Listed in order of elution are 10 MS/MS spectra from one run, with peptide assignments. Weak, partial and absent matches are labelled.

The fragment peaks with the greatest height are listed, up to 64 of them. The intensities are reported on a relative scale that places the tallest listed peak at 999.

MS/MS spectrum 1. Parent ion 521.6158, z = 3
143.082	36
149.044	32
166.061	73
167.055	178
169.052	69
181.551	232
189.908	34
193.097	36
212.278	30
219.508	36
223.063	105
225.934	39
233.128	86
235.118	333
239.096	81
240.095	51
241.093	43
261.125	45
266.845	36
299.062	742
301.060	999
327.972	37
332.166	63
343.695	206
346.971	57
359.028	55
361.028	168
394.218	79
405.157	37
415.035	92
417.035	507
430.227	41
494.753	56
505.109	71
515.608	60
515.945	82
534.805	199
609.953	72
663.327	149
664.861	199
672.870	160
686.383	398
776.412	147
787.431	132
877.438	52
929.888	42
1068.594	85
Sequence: PHPYPALTPEQK(cam)K
Est. probability: 45%
Lower-ranked matches: PHPYPALTPE(cam)QKK [25%]
Fragment matches (first sequence):
* 686.383 = y5
* 343.695 = y5^2
* 787.431 = y6 +T
* 394.218 = y6^2
* 1068.594 = y9 +PAL
* 534.805 = y9^2
* 664.861 = y11^2 +PY
* 235.118 = b2 +PH
* 663.327 = b6
* 776.412 = b7 +L
* 430.227 = b8-H2O^2
* 515.608 = precursor-H2O^3
* 515.945 = precursor-NH3^3

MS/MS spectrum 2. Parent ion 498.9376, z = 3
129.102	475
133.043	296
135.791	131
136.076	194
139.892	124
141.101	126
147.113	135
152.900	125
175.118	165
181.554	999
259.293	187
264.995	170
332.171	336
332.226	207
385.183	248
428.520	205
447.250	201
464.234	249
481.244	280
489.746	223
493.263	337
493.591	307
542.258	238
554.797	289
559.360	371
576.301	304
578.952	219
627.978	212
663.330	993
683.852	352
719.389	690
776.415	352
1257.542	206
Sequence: KAVLFC(cam)LSEDK(cam)K
Est. probability: 70%
Fragment matches:
* 147.113 = y1 +K
* 332.226 = y2 +K(cam)
* 447.250 = y3 +D
* 576.301 = y4 +E
* 663.330 = y5 +S
* 332.171 = y5^2
* 776.415 = y6 +L
* 542.258 = y8^2 +FC(cam)
* 683.852 = y11^2 +AVL
* 559.360 = b5
* 719.389 = b6 +C(cam)
* 129.102 = y1-H2O
* 141.101 = b3-H2O^2
* 493.263 = precursor-NH3^3
* 133.043 = immonium C(cam)

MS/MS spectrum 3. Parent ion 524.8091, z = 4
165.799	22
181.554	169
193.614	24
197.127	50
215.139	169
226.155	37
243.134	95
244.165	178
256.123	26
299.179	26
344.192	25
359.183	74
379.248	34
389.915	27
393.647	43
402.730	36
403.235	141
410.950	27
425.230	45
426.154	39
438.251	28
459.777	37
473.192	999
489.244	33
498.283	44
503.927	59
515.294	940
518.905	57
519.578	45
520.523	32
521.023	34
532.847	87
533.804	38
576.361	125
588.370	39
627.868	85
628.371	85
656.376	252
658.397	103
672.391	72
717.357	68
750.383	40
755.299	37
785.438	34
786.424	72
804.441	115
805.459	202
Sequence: IKELTSIC(cam)SPIISK(cam)PKPK
Est. probability: 20%
Lower-ranked matches: IKELTSIC(cam)SPIISKPK(cam)PK [20%]
Fragment matches (first sequence):
* 244.165 = y2 +PK
* 532.847 = y9^2
* 576.361 = y10^2 +S
* 656.376 = y11^2 +C(cam)
* 672.391 = b6
* 226.155 = y2-H2O
* 805.459 = b14-H2O^2

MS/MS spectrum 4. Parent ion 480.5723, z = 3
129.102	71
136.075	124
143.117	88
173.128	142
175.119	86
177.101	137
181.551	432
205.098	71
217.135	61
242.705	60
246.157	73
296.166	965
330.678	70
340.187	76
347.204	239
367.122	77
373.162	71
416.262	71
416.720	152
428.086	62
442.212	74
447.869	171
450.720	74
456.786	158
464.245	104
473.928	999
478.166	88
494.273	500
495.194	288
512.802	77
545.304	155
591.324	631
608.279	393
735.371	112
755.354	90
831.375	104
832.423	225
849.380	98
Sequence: NDQHIPGSPFTAR
Est. probability: 99%
Monoisotopic mass: 1438.6953 Da | Intensity explained: 55% | Bonds covered: 8 of 12
Fragment matches:
* 175.119 = y1 +R
* 246.157 = y2 +A
* 347.204 = y3 +T
* 494.273 = y4 +F
* 591.324 = y5 +P
* 296.166 = y5^2
* 735.371 = y7 +GS
* 832.423 = y8 +P
* 416.720 = y8^2
* 495.194 = b4
* 608.279 = b5 +I
* 849.380 = b8 +PGS
* 330.678 = y6-H2O^2
* 478.166 = b4-NH3
* 373.162 = b7-NH3^2
* 831.375 = b8-H2O

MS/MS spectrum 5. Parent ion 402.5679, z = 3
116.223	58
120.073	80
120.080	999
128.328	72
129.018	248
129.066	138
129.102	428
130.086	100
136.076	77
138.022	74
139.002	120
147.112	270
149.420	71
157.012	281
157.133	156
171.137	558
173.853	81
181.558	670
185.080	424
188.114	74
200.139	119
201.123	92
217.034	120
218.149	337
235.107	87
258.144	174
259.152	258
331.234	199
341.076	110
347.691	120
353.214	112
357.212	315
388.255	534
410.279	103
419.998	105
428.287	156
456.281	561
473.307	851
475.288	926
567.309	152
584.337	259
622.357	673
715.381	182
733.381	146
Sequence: KLDVQFSGLAK
Est. probability: 99%
Monoisotopic mass: 1204.6816 Da | Intensity explained: 56% | Bonds covered: 8 of 10
Fragment matches:
* 147.112 = y1 +K
* 218.149 = y2 +A
* 331.234 = y3 +L
* 388.255 = y4 +G
* 475.288 = y5 +S
* 622.357 = y6 +F
* 357.212 = b3 +KLD
* 456.281 = b4 +V
* 584.337 = b5 +Q
* 129.102 = y1-H2O
* 130.086 = y1-NH3
* 200.139 = y2-H2O
* 201.123 = y2-NH3
* 733.381 = y7-NH3
* 567.309 = b5-NH3
* 428.287 = a4
* 235.107 = int FS
* 258.144 = int SGL
* 120.080 = immonium F

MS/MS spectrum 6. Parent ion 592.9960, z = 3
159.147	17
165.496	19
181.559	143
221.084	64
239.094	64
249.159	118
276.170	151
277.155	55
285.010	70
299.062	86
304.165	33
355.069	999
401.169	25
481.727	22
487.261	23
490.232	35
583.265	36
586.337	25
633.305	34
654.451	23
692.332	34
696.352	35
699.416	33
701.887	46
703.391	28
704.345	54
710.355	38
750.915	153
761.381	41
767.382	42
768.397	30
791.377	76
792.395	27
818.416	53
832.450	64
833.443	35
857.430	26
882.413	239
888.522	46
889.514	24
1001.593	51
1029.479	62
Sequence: IYVDDGLISLQVK(cam)EK
Est. probability: 20%
Lower-ranked matches: IYVDDGLISLQVKE(cam)K [10%]
Fragment matches (first sequence):
* 888.522 = y7
* 1001.593 = y8 +I
* 750.915 = y13^2
* 832.450 = y14^2 +Y
* 277.155 = b2 +IY
* 249.159 = a2

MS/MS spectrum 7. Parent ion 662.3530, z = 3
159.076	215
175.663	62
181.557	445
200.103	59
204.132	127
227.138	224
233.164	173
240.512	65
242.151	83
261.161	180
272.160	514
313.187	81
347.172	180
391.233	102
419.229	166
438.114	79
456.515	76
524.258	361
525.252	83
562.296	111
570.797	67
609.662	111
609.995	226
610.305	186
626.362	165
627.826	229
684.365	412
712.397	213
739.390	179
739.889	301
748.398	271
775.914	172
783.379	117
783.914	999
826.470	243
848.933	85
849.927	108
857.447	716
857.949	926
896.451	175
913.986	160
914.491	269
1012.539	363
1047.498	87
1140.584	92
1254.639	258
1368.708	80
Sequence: SALFAQINQGESITHALK(cam)
Est. probability: 55%
Lower-ranked matches: SALFAQINQGESITH(cam)ALK [15%]
Fragment matches (first sequence):
* 204.132 = y1 +K(cam)
* 626.362 = y5
* 826.470 = y7 +SI
* 1012.539 = y9 +GE
* 1140.584 = y10 +Q
* 570.797 = y10^2
* 1254.639 = y11 +N
* 627.826 = y11^2
* 684.365 = y12^2 +I
* 748.398 = y13^2 +Q
* 783.914 = y14^2 +A
* 857.447 = y15^2 +F
* 913.986 = y16^2 +L
* 609.662 = y16^3
* 159.076 = b2 +SA
* 272.160 = b3 +L
* 419.229 = b4 +F
* 562.296 = y10-NH3^2
* 739.390 = y13-H2O^2
* 739.889 = y13-NH3^2
* 848.933 = y15-NH3^2
* 391.233 = a4
* 200.103 = int AQ
* 233.164 = int LF-CO
* 242.151 = int QI
* 261.161 = int LF
* 313.187 = int AQI
* 347.172 = int FAQ
* 609.995 = y16^3 13C
* 857.949 = y15^2 13C
* 914.491 = y16^2 13C

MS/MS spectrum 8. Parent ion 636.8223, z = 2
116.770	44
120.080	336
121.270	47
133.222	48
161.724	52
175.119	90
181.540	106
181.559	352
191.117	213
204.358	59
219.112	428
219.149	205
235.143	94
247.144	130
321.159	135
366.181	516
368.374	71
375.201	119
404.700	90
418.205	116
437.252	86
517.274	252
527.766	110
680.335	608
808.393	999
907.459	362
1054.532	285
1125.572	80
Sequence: FAFVQYVNER
Est. probability: 99%
Monoisotopic mass: 1271.6299 Da | Intensity explained: 82% | Bonds covered: 8 of 9
Fragment matches:
* 175.119 = y1 +R
* 418.205 = y3 +NE
* 517.274 = y4 +V
* 680.335 = y5 +Y
* 808.393 = y6 +Q
* 404.700 = y6^2
* 907.459 = y7 +V
* 1054.532 = y8 +F
* 527.766 = y8^2
* 1125.572 = y9 +A
* 219.112 = b2 +FA
* 366.181 = b3 +F
* 191.117 = a2
* 219.149 = int FV-CO
* 247.144 = int FV
* 375.201 = int FVQ
* 120.080 = immonium F

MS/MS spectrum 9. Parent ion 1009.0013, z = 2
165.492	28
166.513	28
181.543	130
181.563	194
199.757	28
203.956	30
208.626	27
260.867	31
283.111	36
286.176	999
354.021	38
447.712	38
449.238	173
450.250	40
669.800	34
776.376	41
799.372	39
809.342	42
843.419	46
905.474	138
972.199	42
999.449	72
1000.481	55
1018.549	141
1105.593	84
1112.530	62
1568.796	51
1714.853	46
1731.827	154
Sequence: KDLYANTVLSGGTTM(ox)YPGI
Est. probability: 45%
Lower-ranked matches: KDLYANTVLSGGTTM(ox)YPGL [45%]
Fragment matches (first sequence):
* 286.176 = y3 +PGI
* 449.238 = y4 +Y
* 999.449 = y10
* 1112.530 = y11 +L
* 905.474 = b8
* 1018.549 = b9 +L
* 1105.593 = b10 +S
* 1731.827 = b16
* 776.376 = b15-NH3^2
* 1000.481 = precursor-NH3^2

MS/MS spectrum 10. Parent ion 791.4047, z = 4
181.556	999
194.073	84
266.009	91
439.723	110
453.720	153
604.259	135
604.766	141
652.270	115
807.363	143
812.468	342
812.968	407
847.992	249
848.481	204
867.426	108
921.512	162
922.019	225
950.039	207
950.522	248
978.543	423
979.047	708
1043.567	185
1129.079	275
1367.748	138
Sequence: (cam)-YGKDATNVGDEGGFAPNILENKEALELLK
Est. probability: 20%
Lower-ranked matches: YGK(cam)DATNVGDEGGFAPNILENKEALELLK [10%]
Fragment matches (first sequence):
* 812.468 = y14^2
* 847.992 = y15^2 +A
* 921.512 = y16^2 +F
* 950.039 = y17^2 +G
* 978.543 = y18^2 +G
* 1129.079 = y21^2 +GDE
* 807.363 = b7
* 453.720 = b8^2 +V
* 604.259 = b11^2 +GDE
* 652.270 = b13-H2O^2
* 604.766 = b11^2 13C
* 812.968 = y14^2 13C
* 922.019 = y16^2 13C
* 979.047 = y18^2 13C

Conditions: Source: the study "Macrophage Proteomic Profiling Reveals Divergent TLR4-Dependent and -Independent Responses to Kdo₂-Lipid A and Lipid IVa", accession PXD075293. Source species: Mus musculus. Conditions of this sample: strain: immortalized bone-marrow-derived macrophages (iBMDM); material: cells; genotype: AOAH knockout; treatment: Pam3CSK4 priming then transfected Kdo2-lipid A (double stimulation); time: 6 h priming then 24 h transfection. The enzyme used for digestion was trypsin. Spectra from LTQ Orbitrap Elite, fragmentation method HCD.